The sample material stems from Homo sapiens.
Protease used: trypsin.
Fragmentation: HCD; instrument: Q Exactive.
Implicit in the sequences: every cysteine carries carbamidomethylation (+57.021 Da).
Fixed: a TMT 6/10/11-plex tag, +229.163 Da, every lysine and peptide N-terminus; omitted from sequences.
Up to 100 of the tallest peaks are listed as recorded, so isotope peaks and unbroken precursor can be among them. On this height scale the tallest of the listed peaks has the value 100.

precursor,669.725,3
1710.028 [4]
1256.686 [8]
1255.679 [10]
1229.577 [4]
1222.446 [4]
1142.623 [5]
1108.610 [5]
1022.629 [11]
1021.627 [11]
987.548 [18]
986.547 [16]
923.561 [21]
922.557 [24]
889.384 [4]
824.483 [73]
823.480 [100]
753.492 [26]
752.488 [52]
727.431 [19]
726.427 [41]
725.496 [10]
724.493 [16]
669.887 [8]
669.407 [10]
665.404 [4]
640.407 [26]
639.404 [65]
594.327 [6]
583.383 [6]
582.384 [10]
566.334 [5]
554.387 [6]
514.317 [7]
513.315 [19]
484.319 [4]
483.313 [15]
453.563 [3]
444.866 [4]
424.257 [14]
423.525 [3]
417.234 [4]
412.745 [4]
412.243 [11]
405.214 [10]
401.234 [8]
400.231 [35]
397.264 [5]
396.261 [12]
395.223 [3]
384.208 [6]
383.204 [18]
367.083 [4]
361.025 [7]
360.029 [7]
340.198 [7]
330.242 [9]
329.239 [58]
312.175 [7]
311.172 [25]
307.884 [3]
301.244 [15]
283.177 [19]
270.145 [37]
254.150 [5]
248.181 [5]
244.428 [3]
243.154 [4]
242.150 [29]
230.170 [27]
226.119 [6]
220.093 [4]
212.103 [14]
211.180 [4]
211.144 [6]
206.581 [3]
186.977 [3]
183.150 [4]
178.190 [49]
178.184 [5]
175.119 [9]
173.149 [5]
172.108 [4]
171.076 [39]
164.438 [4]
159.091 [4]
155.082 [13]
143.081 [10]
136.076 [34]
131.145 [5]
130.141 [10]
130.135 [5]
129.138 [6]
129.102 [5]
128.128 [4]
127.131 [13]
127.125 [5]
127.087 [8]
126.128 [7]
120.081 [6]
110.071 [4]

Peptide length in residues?
19 residues in total.

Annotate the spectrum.
126.13 reporter, 127.09 internal PG-CO, 127.13 reporter, 127.13 reporter, 128.13 reporter, 129.14 reporter, 130.14 reporter, 130.14 reporter, 131.15 reporter, 136.08 imm(Y), 143.08 internal P[Oxidation]G-CO, 155.08 internal PG, 171.08 internal P[Oxidation]G, 175.12 y_1, 183.15 internal LP-CO, 211.14 internal LP, 212.10 internal PGG, 226.12 internal PGA, 230.17 whole tag, 254.15 internal PGV, 270.15 internal P[Oxidation]GV, 301.24 a_1, 311.17 internal PGVG, 312.18 internal PGVG isotope, 329.24 b_1, 330.24 b_1 isotope, 383.20 y_4-NH3, 384.21 y_4-NH3 isotope, 400.23 y_4, 401.23 y_4 isotope, 412.24 y_9 2+, 412.75 y_9 2+ isotope, 424.26 internal PGVGL, 483.31 b_3, 484.32 b_3 isotope, 513.32 y_5, 514.32 y_5 isotope, 554.39 a_4, 582.38 b_4, 583.38 b_4 isotope, 639.40 b_5, 640.41 b_5 isotope, 724.49 a_6, 725.50 a_6 isotope, 726.43 y_8, 727.43 y_8 isotope, 752.49 b_6, 753.49 b_6 isotope, 823.48 y_9, 824.48 y_9 isotope, 922.56 b_8, 923.56 b_8 isotope, 986.55 y_10, 987.55 y_10 isotope, 1021.63 b_9, 1022.63 b_9 isotope, 1142.62 y_12, 1255.68 y_13, 1256.69 y_13 isotope

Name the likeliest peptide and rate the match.
VPGVGLP[Oxidation]GVYPGGVLPGAR
Estimated probability: 90%

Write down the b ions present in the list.
b1, b3, b4, b5, b6, b8 and b9.